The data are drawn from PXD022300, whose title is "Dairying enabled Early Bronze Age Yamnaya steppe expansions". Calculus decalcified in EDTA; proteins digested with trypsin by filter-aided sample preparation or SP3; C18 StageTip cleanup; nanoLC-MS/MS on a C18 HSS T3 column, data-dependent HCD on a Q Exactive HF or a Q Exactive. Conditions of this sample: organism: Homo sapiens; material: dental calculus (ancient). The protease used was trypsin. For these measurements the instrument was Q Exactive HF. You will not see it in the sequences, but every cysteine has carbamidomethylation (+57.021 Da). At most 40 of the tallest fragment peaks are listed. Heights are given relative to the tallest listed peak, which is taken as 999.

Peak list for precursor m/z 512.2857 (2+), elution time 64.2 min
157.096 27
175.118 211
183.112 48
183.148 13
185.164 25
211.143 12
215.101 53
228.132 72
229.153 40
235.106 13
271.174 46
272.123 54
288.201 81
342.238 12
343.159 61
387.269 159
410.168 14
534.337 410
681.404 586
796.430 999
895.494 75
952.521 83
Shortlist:
  AGVDFFVIR	0.99
PTMs: none
Theoretical neutral mass: 1022.5549 Da
Intensity explained: 95%
Measured neutral mass: 1022.557 Da
Order not fixed by the main ion series: none
Assigned peaks: int. GV at 157.096 | y1 at 175.118 | int. VD at 215.101 | b3 at 228.132 | y2-NH3 at 271.174 | int. GVD at 272.123 | y2 at 288.201 | b4 at 343.159 | y3 at 387.269 | int. DFF at 410.168 | y4 at 534.337 | y5 at 681.404 | y6 at 796.430 | y7 at 895.494 | y8 at 952.521